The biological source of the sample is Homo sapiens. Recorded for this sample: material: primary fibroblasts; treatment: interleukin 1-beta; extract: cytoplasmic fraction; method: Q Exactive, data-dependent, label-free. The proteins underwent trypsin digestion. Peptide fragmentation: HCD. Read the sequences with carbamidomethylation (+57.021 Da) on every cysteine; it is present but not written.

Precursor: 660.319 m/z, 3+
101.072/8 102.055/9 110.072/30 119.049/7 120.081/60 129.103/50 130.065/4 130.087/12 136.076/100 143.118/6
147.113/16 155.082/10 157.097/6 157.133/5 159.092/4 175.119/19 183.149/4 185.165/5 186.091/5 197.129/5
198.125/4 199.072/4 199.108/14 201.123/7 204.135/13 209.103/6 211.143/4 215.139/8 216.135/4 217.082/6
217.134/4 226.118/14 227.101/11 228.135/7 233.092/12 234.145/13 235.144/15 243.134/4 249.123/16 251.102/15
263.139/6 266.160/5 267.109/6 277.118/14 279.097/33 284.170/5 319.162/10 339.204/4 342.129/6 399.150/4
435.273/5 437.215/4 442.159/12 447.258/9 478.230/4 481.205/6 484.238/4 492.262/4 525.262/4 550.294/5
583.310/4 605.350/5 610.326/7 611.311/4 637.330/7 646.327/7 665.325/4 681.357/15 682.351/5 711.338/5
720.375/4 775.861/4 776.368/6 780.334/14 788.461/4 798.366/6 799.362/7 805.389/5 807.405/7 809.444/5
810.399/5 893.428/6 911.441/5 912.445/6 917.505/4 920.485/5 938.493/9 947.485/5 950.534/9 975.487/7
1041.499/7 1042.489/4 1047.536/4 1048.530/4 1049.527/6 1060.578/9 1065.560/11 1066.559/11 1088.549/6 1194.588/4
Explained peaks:
m/z 147.113: y1
m/z 204.135: y2
m/z 319.162: y3
m/z 447.258: y4
m/z 610.326: y5
m/z 681.357: y6
m/z 950.534: y9
m/z 1065.560: y10
m/z 1194.588: y11
m/z 646.327: y12²⁺
m/z 279.097: b2
m/z 442.159: b3
m/z 129.103: y1-H2O
m/z 130.087: y1-NH3
m/z 1047.536: y10-H2O
m/z 1048.530: y10-NH3
m/z 637.330: y12-H2O²⁺
m/z 251.102: a2
m/z 342.129: int. PEN(deam)
m/z 399.150: int. PEN(deam)G
m/z 478.230: int. AYKD
m/z 102.055: imm. E
m/z 120.081: imm. F
m/z 136.076: imm. Y
m/z 1066.559: y10 13C
Best hit: YDYVFPEN(deam)GLVAYKDGK (confidence 0.99)
Intensity explained: 46%
Protein match: Phosphomannomutase 2 (PMM2, O15305)
Protein positions: 64-80
Neutral mass: 1977.935 Da